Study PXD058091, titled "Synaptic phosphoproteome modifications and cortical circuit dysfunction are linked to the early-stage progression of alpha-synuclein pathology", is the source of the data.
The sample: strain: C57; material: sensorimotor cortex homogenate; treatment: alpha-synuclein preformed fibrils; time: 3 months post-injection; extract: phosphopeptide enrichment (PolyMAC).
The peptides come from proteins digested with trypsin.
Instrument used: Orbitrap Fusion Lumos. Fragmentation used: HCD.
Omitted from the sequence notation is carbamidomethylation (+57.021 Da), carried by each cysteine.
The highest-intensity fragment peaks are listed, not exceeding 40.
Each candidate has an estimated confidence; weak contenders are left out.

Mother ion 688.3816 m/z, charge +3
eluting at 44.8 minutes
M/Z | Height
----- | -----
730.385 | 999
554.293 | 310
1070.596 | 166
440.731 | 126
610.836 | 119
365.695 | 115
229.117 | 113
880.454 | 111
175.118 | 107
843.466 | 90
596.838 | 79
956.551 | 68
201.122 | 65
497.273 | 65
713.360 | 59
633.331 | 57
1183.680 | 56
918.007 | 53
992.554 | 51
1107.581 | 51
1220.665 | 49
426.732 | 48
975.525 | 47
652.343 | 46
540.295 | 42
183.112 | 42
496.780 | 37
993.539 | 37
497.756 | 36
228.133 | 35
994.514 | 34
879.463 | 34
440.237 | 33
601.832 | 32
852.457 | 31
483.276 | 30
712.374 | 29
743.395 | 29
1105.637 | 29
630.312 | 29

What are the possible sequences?
  LDSGKELHINLIPSKQDR, probability 99%

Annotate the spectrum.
{"175.118": "y1", "633.331": "y5", "730.385": "y6", "365.695": "y6(2+)", "843.466": "y7", "956.551": "y8", "1070.596": "y9", "1183.680": "y10", "918.007": "y16(2+)", "975.525": "y17(2+)", "229.117": "b2", "630.312": "b6", "743.395": "b7", "880.454": "b8", "440.731": "b8(2+)", "993.539": "b9", "497.273": "b9(2+)", "1107.581": "b10", "554.293": "b10(2+)", "1220.665": "b11", "610.836": "b11(2+)", "712.374": "y6-H2O", "713.360": "y6-NH3", "601.832": "b11-H2O(2+)", "201.122": "a2", "852.457": "a8", "228.133": "int. IN"}